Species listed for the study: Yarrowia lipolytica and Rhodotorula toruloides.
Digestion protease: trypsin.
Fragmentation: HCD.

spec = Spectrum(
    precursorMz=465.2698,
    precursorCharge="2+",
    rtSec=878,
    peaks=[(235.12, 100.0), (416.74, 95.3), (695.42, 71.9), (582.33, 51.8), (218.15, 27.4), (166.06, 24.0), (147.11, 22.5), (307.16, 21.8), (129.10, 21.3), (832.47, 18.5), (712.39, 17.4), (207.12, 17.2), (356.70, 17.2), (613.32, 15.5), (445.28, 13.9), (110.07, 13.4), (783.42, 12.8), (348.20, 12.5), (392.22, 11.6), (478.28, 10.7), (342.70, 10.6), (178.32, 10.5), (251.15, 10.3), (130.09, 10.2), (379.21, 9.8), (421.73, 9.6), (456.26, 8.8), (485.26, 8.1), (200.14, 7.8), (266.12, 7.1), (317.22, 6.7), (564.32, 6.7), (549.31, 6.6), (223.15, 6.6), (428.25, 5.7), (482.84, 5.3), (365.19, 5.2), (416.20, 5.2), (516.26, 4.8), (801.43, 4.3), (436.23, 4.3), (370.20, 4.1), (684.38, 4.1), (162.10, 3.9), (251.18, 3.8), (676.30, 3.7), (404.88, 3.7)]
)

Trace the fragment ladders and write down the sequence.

The precursor sits at m/z 465.2698 with charge 2+, so the neutral mass is 928.525 Da.

In the y series, reading runs from the C-terminus and begins at water plus a proton (19.018):
y1 147.11: +128.09 = K
y2 218.15: +71.04 = A
y3 317.22: +99.07 = V
y4 445.28: +128.06 = Q
y5 582.33: +137.05 = H
y6 695.42: +113.09 = L/I
y7 832.47: +137.05 = H
Last y ion to whole peptide (MH+): 97.06 = P

b series, reading in from the N-terminus, initial value a proton (1.007):
b2 235.12: +234.11 = a mass that would fit A + Y, or F + S, or H + P
b3 348.20: +113.08 = L/I
b4 485.26: +137.06 = H
b5 613.32: +128.06 = Q
b6 712.39: +99.07 = V
b7 783.42: +71.03 = A
From the last b ion to the whole peptide (MH+ - H2O): 128.10 = K

The peptide comes out as PHIHQVAK, calculated mass 928.524 Da. The steps do not tell L from I, so the letters chosen there are not shown by the ladders.

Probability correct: 99%
Assigned peaks: 110.07 is immonium H, 129.10 is y_1-H2O, 130.09 is y_1-NH3, 147.11 is y_1, 200.14 is y_2-H2O, 207.12 is a_2, 218.15 is y_2, 223.15 is int HI-CO, 235.12 is b_2, 251.15 is int HI, 266.12 is int HQ, 307.16 is b_5++, 317.22 is y_3, 348.20 is b_3, 356.70 is b_6++, 365.19 is int HQV, 379.21 is int IHQ, 392.22 is b_7++, 416.74 is y_7++, 428.25 is y_4-NH3, 436.23 is int HQVA, 445.28 is y_4, 456.26 is precursor-H2O++, 478.28 is int IHQV, 485.26 is b_4, 516.26 is int HIHQ, 582.33 is y_5, 613.32 is b_5, 695.42 is y_6, 712.39 is b_6, 783.42 is b_7, 832.47 is y_7